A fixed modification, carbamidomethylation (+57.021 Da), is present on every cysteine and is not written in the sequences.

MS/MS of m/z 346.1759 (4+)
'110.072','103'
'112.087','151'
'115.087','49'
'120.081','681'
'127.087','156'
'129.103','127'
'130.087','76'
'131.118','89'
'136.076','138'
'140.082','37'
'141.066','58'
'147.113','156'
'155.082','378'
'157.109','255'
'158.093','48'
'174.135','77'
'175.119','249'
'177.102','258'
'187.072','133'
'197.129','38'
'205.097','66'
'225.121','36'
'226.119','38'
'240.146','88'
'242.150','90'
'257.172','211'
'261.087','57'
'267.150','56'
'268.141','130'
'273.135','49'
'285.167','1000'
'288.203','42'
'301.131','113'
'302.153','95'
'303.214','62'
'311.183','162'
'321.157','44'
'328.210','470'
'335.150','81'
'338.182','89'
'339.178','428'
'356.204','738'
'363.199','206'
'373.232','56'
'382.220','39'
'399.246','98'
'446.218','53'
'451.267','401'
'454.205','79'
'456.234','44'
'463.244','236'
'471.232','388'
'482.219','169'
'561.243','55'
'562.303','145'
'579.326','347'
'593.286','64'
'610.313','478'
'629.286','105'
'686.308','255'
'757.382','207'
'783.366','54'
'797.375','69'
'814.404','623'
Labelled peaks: y_1 +K = 147.113 | y_2 +R = 303.214 | y_3 +C = 463.244 | y_4 +F = 610.313 | y_5 +F = 757.382 | y_6 +G = 814.404 | y_7 2+ +P = 456.234 | b_2 +RQ = 285.167 | b_3 +A = 356.204 | b_4 +D = 471.232 | y_1-H2O = 129.103 | y_1-NH3 = 130.087 | y_3-NH3 = 446.218 | y_4-NH3 = 593.286 | y_6-NH3 = 797.375 | b_2-NH3 = 268.141 | b_3-NH3 = 339.178 | b_4-NH3 = 454.205 | a_2 = 257.172 | a_3 = 328.210 | internal PG-CO = 127.087 | internal PG = 155.082 | internal GF-CO = 177.102 | internal AD = 187.072 | internal GF = 205.097 | internal PGF = 302.153 | imm. R-NH3 = 112.087 | imm. F = 120.081
Top candidate: RQADPGFFCRK
Match probability: 0.99
Mods: only the fixed ones
Elemental formula: C60H92N20O16S
Calculated monoisotopic mass: 1380.6721 Da
Observed mass: 1380.674 Da
Order not shown by the fragments: R1-Q2

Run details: Taxon: Homo sapiens. Conditions of this sample: strain: HEK293T; material: cells; method: Q Exactive, data-dependent MS/MS. Peptides were produced with trypsin as the protease. Fragmented by HCD.